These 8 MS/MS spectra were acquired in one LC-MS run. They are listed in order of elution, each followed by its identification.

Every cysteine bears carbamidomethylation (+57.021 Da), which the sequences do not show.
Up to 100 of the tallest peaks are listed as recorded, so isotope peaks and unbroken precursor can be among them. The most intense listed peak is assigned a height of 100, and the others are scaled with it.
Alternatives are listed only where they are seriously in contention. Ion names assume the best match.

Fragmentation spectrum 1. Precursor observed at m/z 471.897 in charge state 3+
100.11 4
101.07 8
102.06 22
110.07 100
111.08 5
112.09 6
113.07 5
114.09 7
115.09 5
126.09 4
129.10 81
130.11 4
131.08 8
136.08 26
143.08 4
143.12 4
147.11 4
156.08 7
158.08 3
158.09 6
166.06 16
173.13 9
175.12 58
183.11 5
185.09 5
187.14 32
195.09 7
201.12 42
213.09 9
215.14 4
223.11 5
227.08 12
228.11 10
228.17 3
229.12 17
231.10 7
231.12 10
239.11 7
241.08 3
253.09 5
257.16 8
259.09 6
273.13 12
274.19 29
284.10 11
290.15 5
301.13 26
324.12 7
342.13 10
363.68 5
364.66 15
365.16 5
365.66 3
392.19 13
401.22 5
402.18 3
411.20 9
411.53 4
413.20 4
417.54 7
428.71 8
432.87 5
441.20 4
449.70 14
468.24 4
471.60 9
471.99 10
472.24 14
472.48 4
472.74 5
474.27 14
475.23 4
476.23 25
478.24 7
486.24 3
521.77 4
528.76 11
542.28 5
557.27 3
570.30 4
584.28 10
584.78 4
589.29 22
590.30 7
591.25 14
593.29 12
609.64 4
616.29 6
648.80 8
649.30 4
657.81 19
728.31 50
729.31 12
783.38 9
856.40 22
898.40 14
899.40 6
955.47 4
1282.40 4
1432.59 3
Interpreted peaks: [(175.12, "y1 +R"), (290.15, "y2 +D"), (476.23, "y3 +W"), (591.25, "y4 +D"), (728.31, "y5 +H"), (364.66, "y5 2+"), (856.40, "y6 +K"), (428.71, "y6 2+"), (955.47, "y7 +V"), (478.24, "y7 2+"), (528.76, "y8 2+ +T"), (593.29, "y9 2+ +E"), (657.81, "y10 2+ +E"), (229.12, "b2 +VE"), (158.09, "y1-NH3"), (584.28, "y9-H2O 2+"), (648.80, "y10-H2O 2+"), (441.20, "b4-H2O"), (201.12, "a2"), (213.09, "internal ET-H2O"), (228.17, "internal VK"), (231.10, "internal ET"), (241.08, "internal EE-H2O"), (253.09, "internal HD"), (259.09, "internal EE"), (102.06, "Imm-E"), (110.07, "Imm-H"), (112.09, "Imm-R-NH3"), (111.08, "Imm-H isotope"), (365.16, "y5 2+ isotope"), (365.66, "y5 2+ 2nd isotope"), (584.78, "y9-H2O 2+ isotope"), (649.30, "y10-H2O 2+ isotope"), (729.31, "y5 isotope")]
Putative peptide: VEETVKHDWDR (0.99)

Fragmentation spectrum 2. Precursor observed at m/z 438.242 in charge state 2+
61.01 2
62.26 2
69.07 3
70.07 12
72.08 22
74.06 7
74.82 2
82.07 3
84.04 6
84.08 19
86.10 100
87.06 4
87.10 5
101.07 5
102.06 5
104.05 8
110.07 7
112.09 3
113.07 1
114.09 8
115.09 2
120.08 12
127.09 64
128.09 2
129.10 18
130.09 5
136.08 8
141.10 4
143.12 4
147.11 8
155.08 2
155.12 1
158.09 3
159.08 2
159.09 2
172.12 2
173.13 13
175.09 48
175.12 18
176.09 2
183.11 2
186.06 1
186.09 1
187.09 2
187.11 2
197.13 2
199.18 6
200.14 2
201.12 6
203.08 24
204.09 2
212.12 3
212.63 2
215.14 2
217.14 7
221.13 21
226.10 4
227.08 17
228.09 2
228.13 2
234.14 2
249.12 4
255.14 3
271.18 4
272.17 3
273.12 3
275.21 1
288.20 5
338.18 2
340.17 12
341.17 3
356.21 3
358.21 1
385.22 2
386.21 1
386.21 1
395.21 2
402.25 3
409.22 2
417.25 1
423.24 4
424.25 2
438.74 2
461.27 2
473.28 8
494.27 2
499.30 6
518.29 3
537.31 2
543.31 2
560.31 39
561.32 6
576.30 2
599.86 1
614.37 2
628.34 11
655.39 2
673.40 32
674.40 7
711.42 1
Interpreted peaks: [(175.12, "y1 +R"), (288.20, "y2 +I"), (402.25, "y3 +N"), (473.28, "y4 +A"), (560.31, "y5 +S"), (673.40, "y6 +L"), (203.08, "b2 +AM"), (158.09, "y1-NH3"), (271.18, "y2-NH3"), (385.22, "y3-NH3"), (655.39, "y6-H2O"), (175.09, "a2"), (159.08, "internal SA"), (173.13, "internal LS-CO"), (183.11, "internal LS-H2O"), (186.09, "internal AN"), (200.14, "internal NI-CO"), (201.12, "internal LS"), (228.13, "internal NI"), (273.12, "internal SAN"), (386.21, "internal LSAN"), (86.10, "Imm-L/I"), (87.06, "Imm-N"), (104.05, "Imm-M"), (112.09, "Imm-R-NH3"), (87.10, "Imm-L/I isotope"), (176.09, "a2 isotope"), (204.09, "b2 isotope"), (561.32, "y5 isotope"), (674.40, "y6 isotope")]
Putative peptide: AMLSANIR (0.99)

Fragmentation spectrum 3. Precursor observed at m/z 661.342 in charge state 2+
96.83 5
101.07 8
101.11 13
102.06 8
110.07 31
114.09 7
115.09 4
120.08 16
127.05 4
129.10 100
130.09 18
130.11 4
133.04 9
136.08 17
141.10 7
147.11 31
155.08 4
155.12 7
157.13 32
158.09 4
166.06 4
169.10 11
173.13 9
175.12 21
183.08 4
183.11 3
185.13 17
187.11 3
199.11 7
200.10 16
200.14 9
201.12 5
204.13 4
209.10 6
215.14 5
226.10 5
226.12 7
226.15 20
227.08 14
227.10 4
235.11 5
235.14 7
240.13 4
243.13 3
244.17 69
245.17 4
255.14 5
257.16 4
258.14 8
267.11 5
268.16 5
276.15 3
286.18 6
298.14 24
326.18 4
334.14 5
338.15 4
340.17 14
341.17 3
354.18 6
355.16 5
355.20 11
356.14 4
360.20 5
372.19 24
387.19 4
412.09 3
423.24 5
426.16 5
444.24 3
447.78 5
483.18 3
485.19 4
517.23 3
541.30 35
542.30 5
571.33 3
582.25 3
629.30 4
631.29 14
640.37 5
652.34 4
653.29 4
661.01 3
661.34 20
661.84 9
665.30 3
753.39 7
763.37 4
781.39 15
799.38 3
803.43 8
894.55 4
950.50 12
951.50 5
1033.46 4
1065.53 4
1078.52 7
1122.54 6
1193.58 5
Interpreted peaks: [(147.11, "y1 +K"), (244.17, "y2 +P"), (1193.58, "y10"), (258.14, "b2 +KE"), (387.19, "b3 +E"), (1078.52, "b9"), (129.10, "y1-H2O"), (130.09, "y1-NH3"), (226.15, "y2-H2O"), (240.13, "b2-H2O"), (101.11, "a1"), (652.34, "precursor-H2O 2+"), (661.34, "precursor 2+"), (298.14, "internal PAE"), (355.20, "internal EKP"), (102.06, "Imm-E"), (110.07, "Imm-H"), (130.11, "y1-H2O isotope"), (245.17, "y2 isotope"), (661.84, "precursor 2+ isotope")]
Putative peptide: KEEKPAEEHPK (0.95)

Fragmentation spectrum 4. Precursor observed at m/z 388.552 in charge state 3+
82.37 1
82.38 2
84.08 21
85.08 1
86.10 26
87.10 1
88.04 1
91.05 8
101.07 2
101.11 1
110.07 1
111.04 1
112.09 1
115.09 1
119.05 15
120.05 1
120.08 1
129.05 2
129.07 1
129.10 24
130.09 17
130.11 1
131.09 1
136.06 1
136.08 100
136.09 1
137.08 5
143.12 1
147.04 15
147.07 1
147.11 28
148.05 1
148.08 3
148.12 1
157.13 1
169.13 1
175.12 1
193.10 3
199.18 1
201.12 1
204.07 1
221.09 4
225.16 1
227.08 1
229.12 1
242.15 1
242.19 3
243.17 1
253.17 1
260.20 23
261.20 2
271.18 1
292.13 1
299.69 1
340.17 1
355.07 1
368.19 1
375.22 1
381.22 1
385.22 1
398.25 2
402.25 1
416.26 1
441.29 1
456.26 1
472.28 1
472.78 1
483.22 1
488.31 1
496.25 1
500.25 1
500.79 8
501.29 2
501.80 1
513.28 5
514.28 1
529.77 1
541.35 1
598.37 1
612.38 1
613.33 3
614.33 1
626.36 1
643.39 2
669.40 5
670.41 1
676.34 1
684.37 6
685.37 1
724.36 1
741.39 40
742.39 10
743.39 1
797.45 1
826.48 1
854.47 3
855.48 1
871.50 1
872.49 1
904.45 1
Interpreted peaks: [(147.11, "y1 +K"), (260.20, "y2 +L"), (375.22, "y3 +D"), (488.31, "y4 +I"), (472.28, "y8 2+"), (500.79, "y9 2+ +G"), (221.09, "b2 +YG"), (292.13, "b3 +A"), (676.34, "b6 +IRD"), (904.45, "b8 +ID"), (129.10, "y1-H2O"), (130.09, "y1-NH3"), (242.19, "y2-H2O"), (243.17, "y2-NH3"), (193.10, "a2"), (101.07, "internal GA-CO"), (129.07, "internal GA"), (201.12, "internal DI-CO"), (229.12, "internal DI"), (242.15, "internal GAI"), (385.22, "internal IRD"), (398.25, "internal GAIR"), (456.26, "internal AIRD"), (500.25, "internal RDID"), (84.08, "Imm-K-NH3"), (86.10, "Imm-L/I"), (88.04, "Imm-D"), (101.11, "Imm-K"), (112.09, "Imm-R-NH3"), (136.08, "Imm-Y"), (85.08, "Imm-K-NH3 isotope"), (87.10, "Imm-L/I isotope"), (130.11, "y1-H2O isotope"), (131.09, "y1-NH3 isotope"), (137.08, "Imm-Y isotope"), (148.12, "y1 isotope"), (261.20, "y2 isotope"), (472.78, "y8 2+ isotope"), (501.29, "y9 2+ isotope"), (501.80, "y9 2+ 2nd isotope")]
Putative peptide: YGAIRDIDLK (0.90)

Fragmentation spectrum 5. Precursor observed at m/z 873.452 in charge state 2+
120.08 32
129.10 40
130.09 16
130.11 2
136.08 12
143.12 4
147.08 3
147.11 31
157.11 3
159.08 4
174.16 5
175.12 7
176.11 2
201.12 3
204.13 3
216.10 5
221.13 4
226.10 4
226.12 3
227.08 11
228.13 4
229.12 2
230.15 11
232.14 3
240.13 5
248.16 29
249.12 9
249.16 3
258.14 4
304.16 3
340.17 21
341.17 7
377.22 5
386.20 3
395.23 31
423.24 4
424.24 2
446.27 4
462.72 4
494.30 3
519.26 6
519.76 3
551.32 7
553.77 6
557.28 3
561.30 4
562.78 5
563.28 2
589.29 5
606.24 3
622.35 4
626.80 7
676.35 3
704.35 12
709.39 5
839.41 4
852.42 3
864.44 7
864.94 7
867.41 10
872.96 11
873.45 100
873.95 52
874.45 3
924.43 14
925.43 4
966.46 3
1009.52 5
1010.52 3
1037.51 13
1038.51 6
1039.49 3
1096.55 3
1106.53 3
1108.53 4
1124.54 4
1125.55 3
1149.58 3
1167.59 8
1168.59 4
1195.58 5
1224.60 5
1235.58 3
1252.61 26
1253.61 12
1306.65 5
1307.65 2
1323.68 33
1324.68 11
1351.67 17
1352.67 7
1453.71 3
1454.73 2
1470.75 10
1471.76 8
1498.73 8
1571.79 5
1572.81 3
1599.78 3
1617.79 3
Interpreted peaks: [(147.11, "y1 +K"), (248.16, "y2 +T"), (395.23, "y3 +F"), (494.30, "y4 +V"), (551.32, "y5 +G"), (622.35, "y6 +A"), (709.39, "y7 +S"), (557.28, "b5"), (704.35, "b6 +F"), (867.41, "b7 +Y"), (924.43, "b8 +G"), (462.72, "b8 2+"), (1037.51, "b9 +L"), (519.26, "b9 2+"), (1124.54, "b10 +S"), (562.78, "b10 2+"), (1195.58, "b11 +A"), (1252.61, "b12 +G"), (626.80, "b12 2+"), (1351.67, "b13 +V"), (1498.73, "b14 +F"), (1599.78, "b15 +T"), (129.10, "y1-H2O"), (130.09, "y1-NH3"), (230.15, "y2-H2O"), (377.22, "y3-H2O"), (1571.79, "y15-H2O"), (1106.53, "b10-H2O"), (553.77, "b10-H2O 2+"), (589.29, "b11-H2O 2+"), (1235.58, "b12-NH3"), (676.35, "a6"), (839.41, "a7"), (1009.52, "a9"), (1096.55, "a10"), (1167.59, "a11"), (1323.68, "a13"), (1470.75, "a14"), (864.44, "precursor-H2O 2+"), (873.45, "precursor 2+"), (159.08, "internal SA"), (201.12, "internal LS"), (216.10, "internal NT"), (221.13, "internal TF-CO"), (228.13, "internal AGV"), (240.13, "internal GLS-H2O"), (249.12, "internal TF"), (258.14, "internal GLS"), (304.16, "internal GVF"), (120.08, "Imm-F"), (136.08, "Imm-Y"), (130.11, "y1-H2O isotope"), (249.16, "y2 isotope"), (519.76, "b9 2+ isotope"), (563.28, "b10 2+ isotope"), (864.94, "precursor-H2O 2+ isotope"), (873.95, "precursor 2+ isotope"), (874.45, "precursor 2+ 2nd isotope"), (925.43, "b8 isotope"), (1010.52, "a9 isotope"), (1038.51, "b9 isotope"), (1125.55, "b10 isotope"), (1168.59, "a11 isotope"), (1253.61, "b12 isotope"), (1324.68, "a13 isotope"), (1352.67, "b13 isotope"), (1471.76, "a14 isotope")]
Putative peptide: RANNTFYGLSAGVFTK (0.99)

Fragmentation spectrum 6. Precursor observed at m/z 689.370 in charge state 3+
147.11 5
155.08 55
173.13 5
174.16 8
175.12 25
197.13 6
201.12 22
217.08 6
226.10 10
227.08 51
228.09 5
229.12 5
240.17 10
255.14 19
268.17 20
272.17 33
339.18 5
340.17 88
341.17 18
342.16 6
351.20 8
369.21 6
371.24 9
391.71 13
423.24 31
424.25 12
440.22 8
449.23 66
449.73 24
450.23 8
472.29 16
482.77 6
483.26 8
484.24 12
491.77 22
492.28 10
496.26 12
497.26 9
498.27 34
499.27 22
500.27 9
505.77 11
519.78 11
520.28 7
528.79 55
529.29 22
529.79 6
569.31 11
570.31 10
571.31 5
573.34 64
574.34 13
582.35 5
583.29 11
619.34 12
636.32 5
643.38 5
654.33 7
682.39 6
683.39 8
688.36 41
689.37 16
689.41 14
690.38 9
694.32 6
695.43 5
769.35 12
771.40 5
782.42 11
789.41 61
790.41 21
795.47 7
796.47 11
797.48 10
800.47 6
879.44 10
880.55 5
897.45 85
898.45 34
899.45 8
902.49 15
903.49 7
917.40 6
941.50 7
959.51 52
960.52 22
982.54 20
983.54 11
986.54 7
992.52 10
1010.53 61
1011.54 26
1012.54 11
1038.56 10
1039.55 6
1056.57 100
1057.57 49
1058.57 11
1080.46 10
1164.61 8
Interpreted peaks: [(175.12, "y1 +R"), (902.49, "y8"), (959.51, "y9 +G"), (1056.57, "y10 +P"), (528.79, "y10 2+"), (1010.53, "b10"), (1164.61, "b12 +PG"), (789.41, "b16 2+"), (941.50, "y9-H2O"), (1038.56, "y10-H2O"), (519.78, "y10-H2O 2+"), (992.52, "b10-H2O"), (982.54, "a10"), (689.37, "precursor 3+"), (268.17, "internal VPA"), (369.21, "internal APLS"), (520.28, "y10-H2O 2+ isotope"), (529.29, "y10 2+ isotope"), (529.79, "y10 2+ 2nd isotope"), (903.49, "y8 isotope"), (960.52, "y9 isotope"), (983.54, "a10 isotope"), (1011.54, "b10 isotope"), (1012.54, "b10 2nd isotope"), (1039.55, "y10-H2O isotope"), (1057.57, "y10 isotope"), (1058.57, "y10 2nd isotope")]
Putative peptide: LCVPAPLSTAPGAREGRSAR (0.90)

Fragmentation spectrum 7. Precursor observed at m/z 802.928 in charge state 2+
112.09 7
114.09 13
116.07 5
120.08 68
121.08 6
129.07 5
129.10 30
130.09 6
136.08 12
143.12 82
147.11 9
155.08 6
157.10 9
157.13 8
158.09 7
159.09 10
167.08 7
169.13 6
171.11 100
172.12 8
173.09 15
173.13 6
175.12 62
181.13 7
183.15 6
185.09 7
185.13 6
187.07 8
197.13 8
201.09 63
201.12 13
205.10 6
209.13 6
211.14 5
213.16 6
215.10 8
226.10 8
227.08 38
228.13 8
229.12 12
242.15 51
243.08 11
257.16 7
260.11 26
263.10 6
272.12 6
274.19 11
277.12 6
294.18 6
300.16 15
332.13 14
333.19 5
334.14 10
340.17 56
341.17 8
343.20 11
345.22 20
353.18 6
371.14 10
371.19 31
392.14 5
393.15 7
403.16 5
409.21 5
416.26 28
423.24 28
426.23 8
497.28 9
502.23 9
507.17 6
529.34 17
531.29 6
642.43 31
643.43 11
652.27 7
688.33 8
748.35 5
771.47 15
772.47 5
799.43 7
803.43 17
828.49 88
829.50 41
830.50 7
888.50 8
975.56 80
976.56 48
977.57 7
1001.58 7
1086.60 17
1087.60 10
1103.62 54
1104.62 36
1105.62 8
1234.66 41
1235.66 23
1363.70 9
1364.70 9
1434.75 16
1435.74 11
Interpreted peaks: [(175.12, "y1 +R"), (274.19, "y2 +V"), (345.22, "y3 +A"), (416.26, "y4 +A"), (529.34, "y5 +L"), (642.43, "y6 +L"), (771.47, "y7 +E"), (828.49, "y8 +G"), (975.56, "y9 +F"), (1103.62, "y10 +Q"), (1234.66, "y11 +M"), (1363.70, "y12 +E"), (1434.75, "y13 +A"), (171.11, "b2 +AV"), (242.15, "b3 +A"), (371.19, "b4 +E"), (502.23, "b5 +M"), (158.09, "y1-NH3"), (257.16, "y2-NH3"), (1086.60, "y10-NH3"), (353.18, "b4-H2O"), (143.12, "a2"), (343.20, "a4"), (157.13, "internal LA-CO"), (173.09, "internal AE-CO"), (185.13, "internal LA"), (187.07, "internal GE"), (201.09, "internal AE"), (205.10, "internal FG"), (260.11, "internal MQ"), (300.16, "internal VAE"), (332.13, "internal AEM"), (334.14, "internal FGE"), (112.09, "Imm-R-NH3"), (120.08, "Imm-F"), (121.08, "Imm-F isotope"), (172.12, "b2 isotope"), (643.43, "y6 isotope"), (772.47, "y7 isotope"), (829.50, "y8 isotope"), (830.50, "y8 2nd isotope"), (976.56, "y9 isotope"), (977.57, "y9 2nd isotope"), (1087.60, "y10-NH3 isotope"), (1104.62, "y10 isotope"), (1105.62, "y10 2nd isotope"), (1235.66, "y11 isotope"), (1364.70, "y12 isotope"), (1435.74, "y13 isotope")]
Putative peptide: AVAEMQFGELLAAVR (0.99)

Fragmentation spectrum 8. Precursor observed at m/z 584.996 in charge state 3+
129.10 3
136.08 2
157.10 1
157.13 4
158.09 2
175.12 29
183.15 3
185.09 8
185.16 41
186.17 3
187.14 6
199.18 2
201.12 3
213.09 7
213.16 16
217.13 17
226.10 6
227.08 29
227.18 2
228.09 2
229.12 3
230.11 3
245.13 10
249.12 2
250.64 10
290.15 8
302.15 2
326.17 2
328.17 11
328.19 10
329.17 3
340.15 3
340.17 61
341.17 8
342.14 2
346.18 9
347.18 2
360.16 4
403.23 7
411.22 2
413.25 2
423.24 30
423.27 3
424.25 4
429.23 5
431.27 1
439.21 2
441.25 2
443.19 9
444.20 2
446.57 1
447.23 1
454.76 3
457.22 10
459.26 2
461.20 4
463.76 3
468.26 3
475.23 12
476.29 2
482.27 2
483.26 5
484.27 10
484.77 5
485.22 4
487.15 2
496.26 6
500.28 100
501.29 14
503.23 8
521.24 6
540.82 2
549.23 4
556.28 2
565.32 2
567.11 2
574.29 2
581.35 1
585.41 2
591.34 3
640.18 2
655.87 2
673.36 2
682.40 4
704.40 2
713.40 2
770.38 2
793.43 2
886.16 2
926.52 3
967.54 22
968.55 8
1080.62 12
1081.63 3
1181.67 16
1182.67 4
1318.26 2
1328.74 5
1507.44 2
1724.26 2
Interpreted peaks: [(175.12, "y1 +R"), (457.22, "b4"), (556.28, "b5 +V"), (967.54, "b9"), (484.27, "b9 2+"), (1080.62, "b10 +L"), (540.82, "b10 2+"), (1181.67, "b11 +T"), (591.34, "b11 2+"), (158.09, "y1-NH3"), (328.19, "y6-H2O 2+"), (439.21, "b4-H2O"), (484.77, "b9 2+ isotope"), (968.55, "b9 isotope"), (1081.63, "b10 isotope"), (1182.67, "b11 isotope")]
Putative peptide: NGERVNLIALTPDGKR (0.90)

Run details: Species listed for the study: Escherichia coli and Homo sapiens. The study tests whether pre-fixing cells with 4% formaldehyde, optionally followed by Triton X-100 permeabilization, preserves cell structure and improves in situ protein labeling and crosslinking for crosslinking mass spectrometry. These runs are monovalent NHS-ester labeling experiments in A549 lung carcinoma cells, comparing live cells with formaldehyde-fixed and fixed plus permeabilized cells, to measure the percent of the proteome labeled. Recorded for this sample: strain: A549; material: cells; treatment: 4% formaldehyde fixation + 0.1% Triton X-100 permeabilization; dose: 1 mM labeling reagent; time: 30 min labeling; medium: Ham's F-12K with 10% FBS. The protease used was trypsin. Spectra were acquired by HCD fragmentation; the instrument was Orbitrap Eclipse.